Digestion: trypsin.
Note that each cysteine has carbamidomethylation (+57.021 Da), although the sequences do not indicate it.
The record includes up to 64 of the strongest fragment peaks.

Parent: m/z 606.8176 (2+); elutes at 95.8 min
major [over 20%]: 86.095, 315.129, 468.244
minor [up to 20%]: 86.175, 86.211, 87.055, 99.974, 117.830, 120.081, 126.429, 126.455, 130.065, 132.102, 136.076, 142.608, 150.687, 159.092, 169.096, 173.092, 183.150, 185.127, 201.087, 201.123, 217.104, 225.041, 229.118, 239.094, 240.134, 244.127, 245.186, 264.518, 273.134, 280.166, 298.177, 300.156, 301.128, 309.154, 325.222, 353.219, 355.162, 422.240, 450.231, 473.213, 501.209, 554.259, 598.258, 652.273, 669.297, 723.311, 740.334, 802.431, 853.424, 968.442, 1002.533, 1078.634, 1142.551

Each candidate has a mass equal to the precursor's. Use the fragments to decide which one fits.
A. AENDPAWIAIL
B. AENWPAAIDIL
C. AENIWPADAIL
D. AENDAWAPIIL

(B)

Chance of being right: 0.99
Interpreted peaks:
mz,ion
86.095,immonium L/I
87.055,immonium N
132.102,y1
159.092,immonium W
169.096,int(PA)
173.092,a2
185.127,int(AI)
201.087,b2
201.123,int(ID-CO)
229.118,int(ID)
240.134,int(PAA)
245.186,y2
273.134,int(NW-CO)
300.156,int(AID)
301.128,int(NW)
315.129,b3
353.219,int(PAAI)
468.244,int(PAAID)
473.213,a4
501.209,b4
598.258,b5
652.273,b6-NH3
669.297,b6
723.311,b7-NH3
740.334,b7
853.424,b8
968.442,b9